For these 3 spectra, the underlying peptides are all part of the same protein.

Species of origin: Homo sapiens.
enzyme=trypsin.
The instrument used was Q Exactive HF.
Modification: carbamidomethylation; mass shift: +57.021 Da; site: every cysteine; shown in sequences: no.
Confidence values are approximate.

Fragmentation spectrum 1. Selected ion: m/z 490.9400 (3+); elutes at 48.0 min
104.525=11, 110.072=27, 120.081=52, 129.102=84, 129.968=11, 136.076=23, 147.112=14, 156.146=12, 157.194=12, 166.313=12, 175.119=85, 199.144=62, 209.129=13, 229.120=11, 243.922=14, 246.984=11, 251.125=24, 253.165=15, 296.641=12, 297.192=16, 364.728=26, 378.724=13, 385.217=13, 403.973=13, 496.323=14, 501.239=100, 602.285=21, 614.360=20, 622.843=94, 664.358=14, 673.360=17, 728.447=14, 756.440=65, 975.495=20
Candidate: (+26.02)-VTLRPYLTPNDR
Estimated probability: 0.90
Also possible: none
Fragment assignments: 136.076 imm(Y), 175.119 y1, 199.144 a2, 209.129 b2-H2O, 251.125 y4++, 297.192 b5++, 378.724 b6++, 496.323 b4, 501.239 y4, 602.285 y5, 622.843 y10++, 664.358 y11-H2O++, 673.360 y11++, 728.447 a6, 756.440 b6, 975.495 y8

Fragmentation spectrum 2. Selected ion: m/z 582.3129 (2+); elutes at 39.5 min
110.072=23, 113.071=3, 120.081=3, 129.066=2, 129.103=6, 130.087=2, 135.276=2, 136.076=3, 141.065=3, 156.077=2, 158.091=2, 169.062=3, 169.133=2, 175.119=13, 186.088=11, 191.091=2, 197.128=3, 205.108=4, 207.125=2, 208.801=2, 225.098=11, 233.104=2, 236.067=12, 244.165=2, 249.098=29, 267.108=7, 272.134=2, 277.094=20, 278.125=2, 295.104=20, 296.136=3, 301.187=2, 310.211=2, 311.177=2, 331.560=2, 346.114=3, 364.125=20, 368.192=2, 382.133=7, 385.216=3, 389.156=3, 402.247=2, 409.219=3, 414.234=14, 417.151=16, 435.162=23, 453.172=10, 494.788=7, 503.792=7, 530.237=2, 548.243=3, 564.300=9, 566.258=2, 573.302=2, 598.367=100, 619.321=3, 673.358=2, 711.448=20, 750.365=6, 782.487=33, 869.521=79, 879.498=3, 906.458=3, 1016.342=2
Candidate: (+42.01)-DHSAIPVINR
Estimated probability: 0.90
Also possible: none
Fragment assignments: 110.072 imm(H), 158.091 y1-NH3, 169.133 int PV-CO, 175.119 y1, 197.128 int PV, 225.098 int HS, 267.108 a2, 272.134 y2-NH3, 277.094 b2-H2O, 278.125 int HSA-H2O, 295.104 b2, 296.136 int HSA, 310.211 int IPV, 364.125 b3-H2O, 382.133 b3, 385.216 y3-NH3, 402.247 y3, 409.219 int HSAI, 435.162 b4-H2O, 453.172 b4, 494.788 y9-H2O++, 503.792 y9++, 548.243 b5-H2O, 566.258 b5, 573.302 parent-H2O++, 598.367 y5, 711.448 y6, 782.487 y7, 869.521 y8

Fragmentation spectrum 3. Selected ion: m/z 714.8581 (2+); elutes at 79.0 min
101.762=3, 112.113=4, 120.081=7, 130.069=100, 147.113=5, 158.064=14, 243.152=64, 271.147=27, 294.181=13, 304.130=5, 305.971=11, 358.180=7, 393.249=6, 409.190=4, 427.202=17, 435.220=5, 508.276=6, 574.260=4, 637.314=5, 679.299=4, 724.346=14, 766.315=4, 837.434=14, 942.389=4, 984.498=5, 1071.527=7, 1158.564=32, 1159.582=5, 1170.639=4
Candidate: (+26.02)-MLSSFLSEDVFK
Estimated probability: 0.90
Also possible: none
Fragment assignments: 120.081 imm(F), 130.069 a1, 147.113 y1, 158.064 b1, 243.152 a2, 271.147 b2, 294.181 y2, 358.180 b3, 393.249 y3, 427.202 b4-H2O, 435.220 int LSSF, 508.276 y4, 574.260 b5-H2O, 637.314 y5, 724.346 y6, 837.434 y7, 984.498 y8, 1071.527 y9, 1158.564 y10

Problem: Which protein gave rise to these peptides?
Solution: Aminopeptidase N (ANPEP, P15144).

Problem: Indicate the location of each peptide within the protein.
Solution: VTLRPYLTPNDR (87-98), MLSSFLSEDVFK (486-497), DHSAIPVINR (649-658).

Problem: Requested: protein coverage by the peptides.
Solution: 4%, that is 34 of 967 residues.